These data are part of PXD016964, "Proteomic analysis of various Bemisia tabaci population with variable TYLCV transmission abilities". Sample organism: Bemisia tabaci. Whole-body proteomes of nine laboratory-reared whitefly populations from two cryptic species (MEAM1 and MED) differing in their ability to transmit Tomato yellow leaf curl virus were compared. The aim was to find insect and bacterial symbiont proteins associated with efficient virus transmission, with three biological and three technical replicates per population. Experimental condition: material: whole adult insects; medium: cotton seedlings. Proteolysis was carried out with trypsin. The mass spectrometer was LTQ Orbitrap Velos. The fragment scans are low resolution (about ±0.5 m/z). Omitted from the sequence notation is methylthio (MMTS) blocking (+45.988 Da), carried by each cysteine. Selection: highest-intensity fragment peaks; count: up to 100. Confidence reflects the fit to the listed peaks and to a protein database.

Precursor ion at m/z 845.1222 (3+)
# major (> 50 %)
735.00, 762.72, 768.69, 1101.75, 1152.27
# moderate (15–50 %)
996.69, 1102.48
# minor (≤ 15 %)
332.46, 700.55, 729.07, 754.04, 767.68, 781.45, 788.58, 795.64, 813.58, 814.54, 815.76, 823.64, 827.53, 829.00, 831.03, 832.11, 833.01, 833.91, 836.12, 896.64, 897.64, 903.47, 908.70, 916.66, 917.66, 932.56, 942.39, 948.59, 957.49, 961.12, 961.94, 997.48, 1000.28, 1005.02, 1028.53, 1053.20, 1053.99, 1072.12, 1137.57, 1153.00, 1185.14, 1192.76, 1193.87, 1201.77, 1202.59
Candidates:
1. MVTPIAEETAVEIVSQIVNNILK with a sodium ion in place of a proton (+21.982 Da); the site is not settled (90%)
Protein match: Circadian clock-controlled protein (BEMITA_LOCUS5118, A0A9P0A9L7)
Organism: Bemisia tabaci
Measured neutral mass: 2532.345 Da
Assigned peaks:
y6: 700.55
y9: 1028.53
y16++: 896.64
y17++: 961.12
y18++: 996.69
y19++: 1053.20
y20++: 1101.75
y21++: 1152.27
y22++: 1201.77
b3: 332.46
b17++: 917.66
y7-H2O: 795.64